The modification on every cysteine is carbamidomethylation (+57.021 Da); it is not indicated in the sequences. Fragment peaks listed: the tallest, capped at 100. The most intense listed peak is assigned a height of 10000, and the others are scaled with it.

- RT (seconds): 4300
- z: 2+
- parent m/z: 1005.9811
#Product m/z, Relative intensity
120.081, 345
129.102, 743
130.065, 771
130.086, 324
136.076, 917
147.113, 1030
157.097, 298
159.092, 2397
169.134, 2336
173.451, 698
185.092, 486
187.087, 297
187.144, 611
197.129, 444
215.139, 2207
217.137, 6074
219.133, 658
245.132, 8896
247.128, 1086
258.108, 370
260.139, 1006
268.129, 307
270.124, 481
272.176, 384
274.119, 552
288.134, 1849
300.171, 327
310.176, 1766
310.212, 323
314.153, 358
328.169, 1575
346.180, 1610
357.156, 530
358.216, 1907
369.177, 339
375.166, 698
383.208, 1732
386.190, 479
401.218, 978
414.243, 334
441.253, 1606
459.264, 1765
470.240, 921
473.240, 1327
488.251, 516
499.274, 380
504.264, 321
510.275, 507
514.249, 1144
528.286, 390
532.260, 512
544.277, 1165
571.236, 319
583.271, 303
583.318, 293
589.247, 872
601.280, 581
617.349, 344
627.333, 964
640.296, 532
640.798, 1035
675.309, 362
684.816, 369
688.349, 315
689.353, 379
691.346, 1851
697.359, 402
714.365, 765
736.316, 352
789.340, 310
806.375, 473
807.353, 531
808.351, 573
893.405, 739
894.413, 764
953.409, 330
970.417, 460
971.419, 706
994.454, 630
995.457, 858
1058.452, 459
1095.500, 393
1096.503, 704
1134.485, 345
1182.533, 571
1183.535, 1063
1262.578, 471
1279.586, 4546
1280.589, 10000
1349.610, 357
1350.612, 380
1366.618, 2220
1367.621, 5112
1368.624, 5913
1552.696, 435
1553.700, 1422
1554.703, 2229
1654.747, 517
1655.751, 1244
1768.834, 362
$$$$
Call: IMLTWSPSTTSDFAYYK (99%)
Mods: none
Calculated monoisotopic mass: 2009.9445 Da
Error: +1.6 ppm
Backbone bonds with an ion: 15 of 16
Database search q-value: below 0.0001
Source protein: Fibronectin domain-containing lipoprotein (SMUL_0845, A0AA86AM29)
Location: 235-251
Organism: Sulfurospirillum multivorans
Ion assignments:
120.081 → imm. F
129.102 → y1-H2O
130.086 → y1-NH3
136.076 → imm. Y
147.113 → y1
159.092 → imm. W
217.137 → a2
245.132 → b2
310.176 → y2
328.169 → internal MLT-H2O
346.180 → internal MLT
357.156 → internal TWS-H2O
358.216 → b3
375.166 → internal TWS
383.208 → internal LTW-H2O
401.218 → internal LTW
441.253 → b4-H2O
459.264 → b4
473.240 → y3
488.251 → internal LTWS
532.260 → internal MLTW
544.277 → y4
589.247 → internal PSTTSD
627.333 → b5-H2O
640.296 → y11 2+
691.346 → y5
714.365 → b6-H2O
789.340 → y6-NH3
806.375 → y6
893.405 → y7
894.413 → y7 M+1
994.454 → y8
1095.500 → y9
1182.533 → y10
1279.586 → y11
1366.618 → y12
1552.696 → y13

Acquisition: Organisms in this study: Sulfurospirillum multivorans and Sulfurospirillum cavolei NBRC 109482. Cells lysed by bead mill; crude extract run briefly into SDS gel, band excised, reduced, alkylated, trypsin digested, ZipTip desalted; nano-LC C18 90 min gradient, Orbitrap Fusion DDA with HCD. Conditions of this sample: material: cells; extract: crude extract, short SDS gel cleanup. Protease for the digest: trypsin. Peptides were fragmented with HCD and the spectra were recorded on Orbitrap Fusion.